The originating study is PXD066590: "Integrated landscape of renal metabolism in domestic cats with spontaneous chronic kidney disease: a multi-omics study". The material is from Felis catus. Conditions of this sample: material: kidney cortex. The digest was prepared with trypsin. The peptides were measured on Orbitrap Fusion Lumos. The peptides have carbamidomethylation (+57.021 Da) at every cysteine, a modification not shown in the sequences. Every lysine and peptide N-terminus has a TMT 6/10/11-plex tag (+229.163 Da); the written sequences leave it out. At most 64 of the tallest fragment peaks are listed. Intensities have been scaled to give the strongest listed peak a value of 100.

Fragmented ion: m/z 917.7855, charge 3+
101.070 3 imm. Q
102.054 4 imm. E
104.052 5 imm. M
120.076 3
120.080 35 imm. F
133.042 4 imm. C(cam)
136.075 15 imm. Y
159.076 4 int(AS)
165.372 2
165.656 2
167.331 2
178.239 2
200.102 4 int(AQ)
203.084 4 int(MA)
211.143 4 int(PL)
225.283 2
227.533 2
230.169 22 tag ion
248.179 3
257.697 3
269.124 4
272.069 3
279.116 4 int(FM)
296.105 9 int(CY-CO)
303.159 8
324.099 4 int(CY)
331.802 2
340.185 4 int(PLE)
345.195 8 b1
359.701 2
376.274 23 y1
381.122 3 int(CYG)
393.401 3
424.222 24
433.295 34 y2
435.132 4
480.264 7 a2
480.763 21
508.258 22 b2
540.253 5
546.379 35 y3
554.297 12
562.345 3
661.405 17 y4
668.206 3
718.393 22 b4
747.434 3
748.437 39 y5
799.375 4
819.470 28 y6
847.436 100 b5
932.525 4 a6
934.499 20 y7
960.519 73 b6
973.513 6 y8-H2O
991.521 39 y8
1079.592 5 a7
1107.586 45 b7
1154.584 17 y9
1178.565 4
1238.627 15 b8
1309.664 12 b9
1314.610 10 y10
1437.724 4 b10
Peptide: DYPLELFMAQCYGN(+0.98)ASDLGK
Chance of being right: 0.99
Competing matches: n/a
PTMs: deamidation on N14
Formula: C117[13C]8H189N25[15N]2O38S2
Monoisotopic mass: 2750.3337 Da
Explained intensity: 85%
Bond coverage: 18 of 19
Precursor neutral mass: 2750.335 Da
Stretches of unproven order: P3-L4